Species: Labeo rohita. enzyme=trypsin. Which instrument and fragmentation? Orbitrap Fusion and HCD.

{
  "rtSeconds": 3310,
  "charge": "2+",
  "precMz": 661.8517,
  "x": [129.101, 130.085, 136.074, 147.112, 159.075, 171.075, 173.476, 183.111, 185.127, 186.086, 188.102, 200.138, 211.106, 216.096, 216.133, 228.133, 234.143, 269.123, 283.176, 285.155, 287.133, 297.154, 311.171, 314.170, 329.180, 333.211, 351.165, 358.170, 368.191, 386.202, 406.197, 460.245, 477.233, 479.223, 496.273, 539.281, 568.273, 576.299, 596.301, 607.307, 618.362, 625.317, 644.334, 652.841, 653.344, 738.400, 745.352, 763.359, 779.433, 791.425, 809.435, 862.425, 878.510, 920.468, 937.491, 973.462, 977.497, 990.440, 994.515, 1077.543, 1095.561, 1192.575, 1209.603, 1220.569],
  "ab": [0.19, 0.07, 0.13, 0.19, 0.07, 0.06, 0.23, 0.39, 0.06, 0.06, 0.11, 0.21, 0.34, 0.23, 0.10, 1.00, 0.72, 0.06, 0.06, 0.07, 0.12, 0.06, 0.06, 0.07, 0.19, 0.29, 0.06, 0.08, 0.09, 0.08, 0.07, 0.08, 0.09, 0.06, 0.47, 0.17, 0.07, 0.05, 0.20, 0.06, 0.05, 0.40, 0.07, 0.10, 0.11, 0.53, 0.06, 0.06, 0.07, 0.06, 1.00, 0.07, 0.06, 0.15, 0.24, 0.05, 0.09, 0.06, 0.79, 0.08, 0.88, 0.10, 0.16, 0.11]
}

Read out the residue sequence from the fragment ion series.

The precursor at m/z 661.8517 with charge 2+ has a neutral mass of 1321.689 Da.

y series from the C-terminal end, starting value H2O + H+ (19.018):
y1 147.112: +128.094 = K
y2 234.143: +87.031 = S
y3 333.211: +99.068 = V
y4 496.273: +163.062 = Y
y5 625.317: +129.044 = E
y6 738.400: +113.083 = L/I
y7 809.435: +71.035 = A
y8 937.491: +128.056 = Q
y9 994.515: +57.024 = G
y10 1095.561: +101.046 = T
y11 1209.603: +114.042 = N
Whole peptide (MH+) minus the last y ion: 113.09 = L/I

With a proton (1.007) as the starting point, the b ladder from the N-terminus reads:
b2 228.133: +227.126 = a gap that fits A + R, or L/I + N, or Q + V (order open)
b3 329.180: +101.047 = T
b4 386.202: +57.022 = G

Match: LNTGQALEYVSK, calculated mass 1321.688 Da. Caveat: nothing in these steps tells L from I.

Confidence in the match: 0.99
Annotation: 129.101 -> y1-H2O | 130.085 -> y1-NH3 | 136.074 -> imm. Y | 147.112 -> y1 | 159.075 -> internal TG | 185.127 -> internal AL | 186.086 -> internal GQ | 188.102 -> internal NT-CO | 200.138 -> a2 | 211.106 -> b2-NH3 | 216.096 -> internal NT | 216.133 -> y2-H2O | 228.133 -> b2 | 234.143 -> y2 | 269.123 -> internal TGQ-H2O | 287.133 -> internal TGQ | 311.171 -> b3-H2O | 314.170 -> internal ALE | 329.180 -> b3 | 333.211 -> y3 | 358.170 -> internal TGQA | 368.191 -> b4-H2O | 386.202 -> b4 | 406.197 -> internal LEY | 460.245 -> y8-H2O++ | 477.233 -> internal ALEY | 496.273 -> y4 | 539.281 -> y10-H2O++ | 568.273 -> b6-NH3 | 596.301 -> y11-H2O++ | 607.307 -> y5-H2O | 625.317 -> y5 | 652.841 -> p-H2O++ | 653.344 -> p-H2O++ iso1 | 738.400 -> y6 | 791.425 -> y7-H2O | 809.435 -> y7 | 920.468 -> y8-NH3 | 937.491 -> y8 | 973.462 -> b9-NH3 | 994.515 -> y9 | 1077.543 -> y10-H2O | 1095.561 -> y10 | 1192.575 -> y11-NH3 | 1209.603 -> y11